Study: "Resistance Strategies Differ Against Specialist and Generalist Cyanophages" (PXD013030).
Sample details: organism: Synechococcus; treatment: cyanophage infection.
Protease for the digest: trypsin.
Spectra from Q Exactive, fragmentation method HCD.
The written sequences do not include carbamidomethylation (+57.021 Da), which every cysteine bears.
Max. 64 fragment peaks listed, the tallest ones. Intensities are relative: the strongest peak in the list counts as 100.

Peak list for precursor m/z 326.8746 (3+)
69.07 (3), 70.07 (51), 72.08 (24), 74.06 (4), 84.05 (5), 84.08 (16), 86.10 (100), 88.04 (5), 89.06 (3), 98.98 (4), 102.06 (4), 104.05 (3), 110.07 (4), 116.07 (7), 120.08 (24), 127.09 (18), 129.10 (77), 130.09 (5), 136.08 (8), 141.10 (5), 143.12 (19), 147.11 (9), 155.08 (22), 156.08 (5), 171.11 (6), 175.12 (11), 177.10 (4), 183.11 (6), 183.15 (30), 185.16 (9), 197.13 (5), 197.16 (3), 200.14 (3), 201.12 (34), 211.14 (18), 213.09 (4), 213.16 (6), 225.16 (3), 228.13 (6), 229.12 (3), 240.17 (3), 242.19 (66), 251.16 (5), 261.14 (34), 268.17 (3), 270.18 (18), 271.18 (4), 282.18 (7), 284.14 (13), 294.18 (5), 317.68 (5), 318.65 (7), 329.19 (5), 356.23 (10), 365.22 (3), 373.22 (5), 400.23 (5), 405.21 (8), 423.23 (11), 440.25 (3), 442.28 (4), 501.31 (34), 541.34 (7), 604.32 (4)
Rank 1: GPIPLPTKR (very low)
Precursor neutral mass: 977.602 Da
Fragment assignments: {"imm(L/I)": 86.10, "imm(P)": 70.07, "y4": 501.31, "b2": 155.08, "a2": 127.09, "imm(K-NH3)": 84.08, "y1": 175.12, "y6^2": 356.23, "y4^2": 251.16, "imm(T)": 74.06, "b4": 365.22, "a3": 240.17, "b3": 268.17}